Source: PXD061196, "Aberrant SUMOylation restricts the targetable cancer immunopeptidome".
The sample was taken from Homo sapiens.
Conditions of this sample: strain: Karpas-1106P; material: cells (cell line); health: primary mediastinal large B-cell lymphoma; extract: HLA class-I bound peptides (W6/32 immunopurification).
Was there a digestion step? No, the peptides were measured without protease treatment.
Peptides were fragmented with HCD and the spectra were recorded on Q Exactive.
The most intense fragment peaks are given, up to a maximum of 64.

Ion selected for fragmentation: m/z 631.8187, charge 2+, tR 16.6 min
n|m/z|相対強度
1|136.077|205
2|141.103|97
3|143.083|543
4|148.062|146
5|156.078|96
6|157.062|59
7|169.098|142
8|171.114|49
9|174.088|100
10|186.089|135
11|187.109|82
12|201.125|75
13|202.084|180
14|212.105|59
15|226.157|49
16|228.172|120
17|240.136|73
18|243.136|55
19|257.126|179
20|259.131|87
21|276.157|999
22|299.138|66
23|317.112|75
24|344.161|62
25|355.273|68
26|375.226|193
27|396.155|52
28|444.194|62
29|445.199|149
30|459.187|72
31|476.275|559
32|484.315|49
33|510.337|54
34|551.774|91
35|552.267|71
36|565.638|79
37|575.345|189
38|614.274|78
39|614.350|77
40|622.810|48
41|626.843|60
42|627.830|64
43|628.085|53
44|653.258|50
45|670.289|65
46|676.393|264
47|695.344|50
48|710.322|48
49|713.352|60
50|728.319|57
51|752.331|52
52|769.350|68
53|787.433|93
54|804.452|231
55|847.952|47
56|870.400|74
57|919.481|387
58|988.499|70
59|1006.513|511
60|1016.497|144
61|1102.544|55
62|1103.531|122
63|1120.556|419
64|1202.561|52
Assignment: AANSDQTVTVKE [99%]
Modified residues: none; Precursor mass error: +6.2 ppm; Matched intensity: 72%; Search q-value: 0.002; Protein: Brain acid soluble protein 1 (BASP1, P80723); Taxon: Homo sapiens; Observed mass: 1261.623 Da; Order not shown by the fragments: none
Peak identities: 148.062 = y1, 276.157 = y2, 375.226 = y3, 476.275 = y4, 575.345 = y5, 676.393 = y6, 804.452 = y7, 919.481 = y8, 1006.513 = y9, 1120.556 = y10, 143.083 = b2, 257.126 = b3, 344.161 = b4, 459.187 = b5, 259.131 = y2-NH3, 787.433 = y7-NH3, 988.499 = y9-H2O, 1102.544 = y10-H2O, 1103.531 = y10-NH3, 551.774 = y10-H2O²⁺, 552.267 = y10-NH3²⁺, 670.289 = b7-H2O, 769.350 = b8-H2O, 870.400 = b9-H2O, 622.810 = precursor-H2O²⁺, 174.088 = int(NS-CO), 186.089 = int(AN), 201.125 = int(TV), 202.084 = int(NS), 228.172 = int(VK), 317.112 = int(NSD)